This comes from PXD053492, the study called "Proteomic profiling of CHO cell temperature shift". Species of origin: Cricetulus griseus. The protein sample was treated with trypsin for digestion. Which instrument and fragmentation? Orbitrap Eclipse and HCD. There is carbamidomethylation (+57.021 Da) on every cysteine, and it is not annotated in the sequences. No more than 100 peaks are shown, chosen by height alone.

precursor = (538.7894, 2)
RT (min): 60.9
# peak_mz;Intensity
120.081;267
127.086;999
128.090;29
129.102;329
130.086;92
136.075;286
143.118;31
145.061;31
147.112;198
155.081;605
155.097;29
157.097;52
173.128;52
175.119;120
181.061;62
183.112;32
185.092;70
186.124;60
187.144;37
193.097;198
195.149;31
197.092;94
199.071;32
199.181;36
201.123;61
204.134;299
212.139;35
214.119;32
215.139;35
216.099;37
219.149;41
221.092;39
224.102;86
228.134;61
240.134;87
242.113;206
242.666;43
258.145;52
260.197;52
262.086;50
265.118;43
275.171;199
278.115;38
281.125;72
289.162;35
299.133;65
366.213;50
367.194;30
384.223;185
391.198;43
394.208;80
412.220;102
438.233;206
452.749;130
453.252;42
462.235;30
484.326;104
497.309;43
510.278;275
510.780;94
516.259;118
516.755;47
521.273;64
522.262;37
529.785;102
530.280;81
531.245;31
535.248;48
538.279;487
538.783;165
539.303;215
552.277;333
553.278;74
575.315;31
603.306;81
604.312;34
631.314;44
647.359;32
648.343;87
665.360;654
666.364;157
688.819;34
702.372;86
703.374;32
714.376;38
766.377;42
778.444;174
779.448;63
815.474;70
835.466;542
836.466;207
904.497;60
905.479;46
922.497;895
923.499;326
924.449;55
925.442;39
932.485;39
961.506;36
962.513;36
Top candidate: GPSGLLNYAGK
Est. probability: 99%
Modified residues: none; Chemical formula: C48H77N13O15; Bonds covered: 10 of 10; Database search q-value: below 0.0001; Protein's organism: Cricetulus griseus; Observed mass: 1075.564 Da
Matched peaks:
m/z 127.086: a2
m/z 128.090: a2 iso1
m/z 129.102: y1-H2O
m/z 130.086: y1-NH3
m/z 136.075: imm Y
m/z 145.061: int(SG)
m/z 147.112: y1
m/z 155.081: b2
m/z 157.097: int(PS-CO)
m/z 185.092: int(PS)
m/z 186.124: y2-H2O
m/z 204.134: y2
m/z 214.119: a3
m/z 224.102: b3-H2O
m/z 228.134: int(LN)
m/z 242.113: b3
m/z 258.145: y3-NH3
m/z 275.171: y3
m/z 278.115: int(NY)
m/z 281.125: b4-H2O
m/z 299.133: b4
m/z 384.223: a5
m/z 391.198: int(LNY)
m/z 394.208: b5-H2O
m/z 412.220: b5
m/z 438.233: y4
m/z 452.749: y9-H2O²⁺
m/z 453.252: y9-H2O²⁺ iso1
m/z 462.235: int(LNYA)
m/z 510.278: y10²⁺
m/z 510.780: y10²⁺ iso1
m/z 529.785: precursor-H2O²⁺
m/z 530.280: precursor-NH3²⁺
m/z 535.248: y5-NH3
m/z 552.277: y5
m/z 553.278: y5 iso1
m/z 665.360: y6
m/z 666.364: y6 iso1
m/z 778.444: y7
m/z 779.448: y7 iso1
m/z 835.466: y8
m/z 836.466: y8 iso1
m/z 922.497: y9
m/z 923.499: y9 iso1